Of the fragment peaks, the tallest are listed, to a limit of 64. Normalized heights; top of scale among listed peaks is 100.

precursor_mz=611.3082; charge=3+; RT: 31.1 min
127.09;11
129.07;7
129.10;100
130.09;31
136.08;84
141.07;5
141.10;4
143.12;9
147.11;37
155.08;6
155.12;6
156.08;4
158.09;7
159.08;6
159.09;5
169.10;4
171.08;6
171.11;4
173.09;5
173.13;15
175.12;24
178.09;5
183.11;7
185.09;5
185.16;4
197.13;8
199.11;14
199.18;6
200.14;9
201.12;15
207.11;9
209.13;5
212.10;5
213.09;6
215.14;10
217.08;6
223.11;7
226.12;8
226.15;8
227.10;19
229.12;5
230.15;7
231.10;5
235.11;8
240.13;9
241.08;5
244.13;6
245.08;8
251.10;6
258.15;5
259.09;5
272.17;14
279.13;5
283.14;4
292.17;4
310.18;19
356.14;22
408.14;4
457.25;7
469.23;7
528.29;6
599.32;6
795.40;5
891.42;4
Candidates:
#1 KPEEITKDEYAAFYK - 99%
Elemental formula: C85H126N18O27 | Theoretical neutral mass: 1830.9040 Da | Mass error: -0.7 ppm | Cleavages seen: 7 of 14 | Residues the ladder does not order: K1-P2, E3-D8, E9-Y10
Peak identities: y1+ = 147.11, y2+ = 310.18, y3+ = 457.25, y4+ = 528.29, y5+ = 599.32, y7+ = 891.42, b2+ = 226.15, y1-H2O+ = 129.10, y1-NH3+ = 130.09, y2-H2O+ = 292.17, b2-NH3+ = 209.13, b3-H2O++ = 169.10, internal PEE = 356.14, internal DEY = 408.14, internal PEEI = 469.23, immonium Y = 136.08

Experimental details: Digestion enzyme: trypsin. Ion dissociation was performed by HCD.